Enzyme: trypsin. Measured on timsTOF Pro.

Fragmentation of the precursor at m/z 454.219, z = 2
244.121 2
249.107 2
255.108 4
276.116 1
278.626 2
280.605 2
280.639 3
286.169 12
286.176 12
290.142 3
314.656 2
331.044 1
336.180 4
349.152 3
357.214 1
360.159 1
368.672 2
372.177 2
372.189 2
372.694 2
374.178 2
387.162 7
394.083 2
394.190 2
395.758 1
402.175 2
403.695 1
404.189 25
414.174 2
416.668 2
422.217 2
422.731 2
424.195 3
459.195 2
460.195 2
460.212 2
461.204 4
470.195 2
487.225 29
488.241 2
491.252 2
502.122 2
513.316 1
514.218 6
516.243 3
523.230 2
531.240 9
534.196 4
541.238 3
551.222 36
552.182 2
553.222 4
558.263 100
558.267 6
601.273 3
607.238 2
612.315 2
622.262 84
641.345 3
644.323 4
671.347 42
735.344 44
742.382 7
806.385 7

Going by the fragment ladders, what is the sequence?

With a charge of 2+, the precursor at m/z 454.219 amounts to 906.423 Da as a neutral molecule.

Series: y; read from: C-terminus; start: water plus a proton (19.018):
y2 290.142: +271.124 = possibly D + R (order not shown)
y? 404.189: +114.047 = perhaps N, or G + G
y? 551.222: +147.033 = M(+15.99)
y? 622.262: +71.040 = A
y? 735.344: +113.082 = L/I
y? 806.385: +71.041 = A
Taking the last y ion from MH+ leaves 101.05 = T

Take a proton (1.007) as the start and read the b series from the N-terminus:
b? 286.176: +285.169 = a gap, not read here
b? 357.214: +71.038 = A

Partial sequence: TALAM(ox)[114.047 Da][271.124 Da]. Leu and Ile weigh the same, so both are written L.

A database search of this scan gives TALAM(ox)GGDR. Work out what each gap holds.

Gap 114.047 -> GG (114.043)
Gap 271.124 -> DR (271.128)
The whole peptide comes to 906.423 Da, against 906.423 measured.

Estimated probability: 99%
Fragment ions: 558.263 (y6-64); 622.262 (y6); 735.344 (y7); 671.347 (y7-64); 551.222 (y5); 487.225 (y5-64); 404.189 (y4); 286.176 (b3); 806.385 (y8); 742.382 (y8-64); 387.162 (y4-17); 534.196 (y5-17); 290.142 (y2); 422.217 (prec-64^2); 276.116 (y5^2); 357.214 (b4); 403.695 (y8^2)